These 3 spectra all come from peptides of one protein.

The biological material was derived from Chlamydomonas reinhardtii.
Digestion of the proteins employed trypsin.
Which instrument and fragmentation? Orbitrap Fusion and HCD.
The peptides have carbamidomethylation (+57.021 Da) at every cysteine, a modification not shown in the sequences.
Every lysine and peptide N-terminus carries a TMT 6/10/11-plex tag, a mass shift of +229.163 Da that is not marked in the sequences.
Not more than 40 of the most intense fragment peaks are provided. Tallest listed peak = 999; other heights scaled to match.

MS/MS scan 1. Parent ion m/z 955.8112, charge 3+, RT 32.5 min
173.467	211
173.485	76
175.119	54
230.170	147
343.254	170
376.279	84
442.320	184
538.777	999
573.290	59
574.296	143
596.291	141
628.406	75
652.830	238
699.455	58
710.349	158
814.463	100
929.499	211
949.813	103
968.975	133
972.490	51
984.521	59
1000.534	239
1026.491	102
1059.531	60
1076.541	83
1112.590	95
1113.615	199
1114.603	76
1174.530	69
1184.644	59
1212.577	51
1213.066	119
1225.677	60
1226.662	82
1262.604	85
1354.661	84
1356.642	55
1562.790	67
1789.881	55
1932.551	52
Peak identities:
| m/z | ion |
|---|---|
| 175.119 | y1 +R |
| 574.296 | y6 |
| 1076.541 | y11 |
| 538.777 | y11++ |
| 596.291 | y12++ +N[Deamidated] |
| 652.830 | y13++ +L |
| 710.349 | y14++ +D |
| 968.975 | y19++ |
| 1026.491 | y20++ +D |
| 1212.577 | y23++ +WAD |
| 343.254 | b1 +L |
| 442.320 | b2 +V |
| 628.406 | b3 +W |
| 814.463 | b5 +AD |
| 929.499 | b6 +D |
| 1000.534 | b7 +A |
| 1113.615 | b8 +I |
| 1184.644 | b9 +A |
| 1789.881 | b14 |
| 1059.531 | y11-NH3 |
| 1174.530 | y12-NH3 |
| 949.813 | prec-H2O+++ |
| 230.170 | intact tag |
ID: LVWADDAIAFDDLN[Deamidated]GTSTRPGSASR (0.99)

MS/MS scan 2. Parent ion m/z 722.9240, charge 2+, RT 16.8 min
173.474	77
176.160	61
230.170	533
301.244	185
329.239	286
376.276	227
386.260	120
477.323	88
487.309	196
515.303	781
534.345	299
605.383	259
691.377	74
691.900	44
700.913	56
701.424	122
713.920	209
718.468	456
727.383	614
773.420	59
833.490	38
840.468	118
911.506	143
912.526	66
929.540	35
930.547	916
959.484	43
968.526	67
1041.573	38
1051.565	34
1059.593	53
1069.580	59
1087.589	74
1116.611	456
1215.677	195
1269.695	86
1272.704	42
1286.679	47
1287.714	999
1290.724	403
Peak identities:
| m/z | ion |
|---|---|
| 376.276 | y1 +K |
| 477.323 | y2 +T |
| 534.345 | y3 +G |
| 605.383 | y4 +A |
| 718.468 | y5 +I |
| 833.490 | y6 +D |
| 930.547 | y7 +P |
| 1059.593 | y8 +E |
| 1116.611 | y9 +G |
| 329.239 | b1 +V |
| 386.260 | b2 +G |
| 515.303 | b3 +E |
| 727.383 | b5 +PD |
| 840.468 | b6 +I |
| 911.506 | b7 +A |
| 968.526 | b8 +G |
| 1069.580 | b9 +T |
| 1041.573 | y8-H2O |
| 1051.565 | b9-H2O |
| 301.244 | a1 |
| 487.309 | a3 |
| 713.920 | prec-H2O++ |
| 230.170 | intact tag |
ID: VGEPDIAGTK (0.99)

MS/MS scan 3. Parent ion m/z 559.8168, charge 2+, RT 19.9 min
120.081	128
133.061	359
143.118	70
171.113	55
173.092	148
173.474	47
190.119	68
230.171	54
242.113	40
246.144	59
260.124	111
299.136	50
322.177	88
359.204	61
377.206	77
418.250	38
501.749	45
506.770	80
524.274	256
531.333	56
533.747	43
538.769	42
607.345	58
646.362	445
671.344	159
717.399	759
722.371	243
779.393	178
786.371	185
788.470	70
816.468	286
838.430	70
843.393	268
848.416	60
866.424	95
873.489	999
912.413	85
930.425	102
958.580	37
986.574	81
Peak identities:
| m/z | ion |
|---|---|
| 133.061 | y1 +N |
| 246.144 | y2 +L |
| 418.250 | b2 +TS |
| 531.333 | b3 +I |
| 646.362 | b4 +D |
| 717.399 | b5 +A |
| 816.468 | b6 +V |
| 873.489 | b7 +G |
| 986.574 | b8 +L |
| 788.470 | a6 |
| 958.580 | a8 |
| 143.118 | int. AV-CO |
| 171.113 | int. AV |
| 230.171 | intact tag |
ID: TSIDAVGLN (0.99)

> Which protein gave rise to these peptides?
Vegetative cell wall protein gp1 (GP1, Q9FPQ6).

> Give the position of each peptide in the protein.
LVWADDAIAFDDLNGTSTRPGSASR (386-410), VGEPDIAGTK (412-421), TSIDAVGLN (545-553).

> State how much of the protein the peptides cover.
The peptides include 44 of the 555 residues of the protein (8%).